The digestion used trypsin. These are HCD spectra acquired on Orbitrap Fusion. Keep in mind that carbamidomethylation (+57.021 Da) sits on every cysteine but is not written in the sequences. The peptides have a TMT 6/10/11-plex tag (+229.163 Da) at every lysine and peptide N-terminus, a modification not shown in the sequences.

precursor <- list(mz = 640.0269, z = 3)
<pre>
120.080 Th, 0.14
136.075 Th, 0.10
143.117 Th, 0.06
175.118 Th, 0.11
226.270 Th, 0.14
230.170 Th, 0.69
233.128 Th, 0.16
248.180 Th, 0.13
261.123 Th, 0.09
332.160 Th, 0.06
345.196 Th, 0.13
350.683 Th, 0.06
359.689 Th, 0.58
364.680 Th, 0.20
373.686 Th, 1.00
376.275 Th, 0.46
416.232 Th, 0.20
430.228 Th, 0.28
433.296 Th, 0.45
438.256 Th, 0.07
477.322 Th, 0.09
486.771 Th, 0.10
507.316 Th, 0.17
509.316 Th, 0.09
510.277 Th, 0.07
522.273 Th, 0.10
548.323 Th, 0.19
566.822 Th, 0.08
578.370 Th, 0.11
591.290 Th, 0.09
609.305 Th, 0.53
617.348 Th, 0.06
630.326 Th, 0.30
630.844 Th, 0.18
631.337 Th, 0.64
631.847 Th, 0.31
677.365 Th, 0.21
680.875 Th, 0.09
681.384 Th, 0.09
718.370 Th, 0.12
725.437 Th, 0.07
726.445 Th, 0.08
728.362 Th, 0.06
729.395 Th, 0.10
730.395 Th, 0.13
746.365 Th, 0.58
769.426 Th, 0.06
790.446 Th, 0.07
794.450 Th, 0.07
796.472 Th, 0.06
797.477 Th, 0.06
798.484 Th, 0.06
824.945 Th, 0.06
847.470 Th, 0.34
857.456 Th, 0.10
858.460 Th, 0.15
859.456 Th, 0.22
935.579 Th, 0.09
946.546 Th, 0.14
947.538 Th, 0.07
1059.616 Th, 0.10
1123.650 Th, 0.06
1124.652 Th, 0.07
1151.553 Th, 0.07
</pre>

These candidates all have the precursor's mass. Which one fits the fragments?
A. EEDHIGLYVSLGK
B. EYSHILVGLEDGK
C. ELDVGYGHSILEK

EYSHILVGLEDGK, choice B. The counts of b and y ions that match are 2 for A, 15 for B and 1 for C.

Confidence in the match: high, 99%
Fragment assignments:
y1	376.275
y2	433.296
y3	548.323
y4	677.365
y5	790.446
y6	847.470
y7	946.546
y8	1059.616
b2	522.273
b3	609.305
b4	746.365
b4^2	373.686
b5	859.456
b5^2	430.228
b6^2	486.771
b4-H2O^2	364.680
a4	718.370
Y immonium	136.075
cleaved tag	230.170